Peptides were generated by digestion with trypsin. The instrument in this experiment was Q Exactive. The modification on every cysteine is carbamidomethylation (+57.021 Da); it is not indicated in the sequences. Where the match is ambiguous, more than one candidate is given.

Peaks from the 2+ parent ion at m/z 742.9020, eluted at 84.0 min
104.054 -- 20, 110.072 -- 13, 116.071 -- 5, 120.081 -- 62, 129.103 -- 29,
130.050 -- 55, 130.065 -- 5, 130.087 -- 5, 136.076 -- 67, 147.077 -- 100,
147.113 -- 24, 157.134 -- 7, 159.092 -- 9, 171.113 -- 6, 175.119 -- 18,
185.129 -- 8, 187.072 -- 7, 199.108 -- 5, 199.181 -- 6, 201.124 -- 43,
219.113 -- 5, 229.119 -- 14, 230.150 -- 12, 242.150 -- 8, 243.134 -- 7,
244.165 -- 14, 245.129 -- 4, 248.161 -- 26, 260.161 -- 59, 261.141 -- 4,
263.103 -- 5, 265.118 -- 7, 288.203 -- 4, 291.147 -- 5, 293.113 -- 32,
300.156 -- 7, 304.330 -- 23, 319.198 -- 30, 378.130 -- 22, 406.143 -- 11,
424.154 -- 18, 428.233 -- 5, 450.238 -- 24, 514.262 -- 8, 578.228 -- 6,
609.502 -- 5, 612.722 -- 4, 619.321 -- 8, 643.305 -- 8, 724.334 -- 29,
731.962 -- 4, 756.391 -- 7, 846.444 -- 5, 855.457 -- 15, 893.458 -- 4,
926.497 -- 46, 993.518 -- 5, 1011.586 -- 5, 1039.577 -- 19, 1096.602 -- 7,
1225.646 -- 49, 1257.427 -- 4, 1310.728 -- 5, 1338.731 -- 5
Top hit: RLEDEIVALGELQ
Confidence in the match: high
Mods: none; Monoisotopic mass: 1483.7882 Da; Mass error: +0.8 ppm; Explained intensity: 38%; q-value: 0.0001; Residues the ladder does not order: R1-D4
Interpreted peaks: {"130.050": "y1-NH3", "147.077": "y1", "242.150": "y2-H2O", "243.134": "y2-NH3", "260.161": "y2", "300.156": "internal-LGE", "428.233": "b7++", "514.262": "b4", "643.305": "b5", "756.391": "b6", "855.457": "b7", "926.497": "b8", "1011.586": "a9", "1039.577": "b9", "1096.602": "b10", "1225.646": "b11", "1310.728": "a12", "1338.731": "b12"}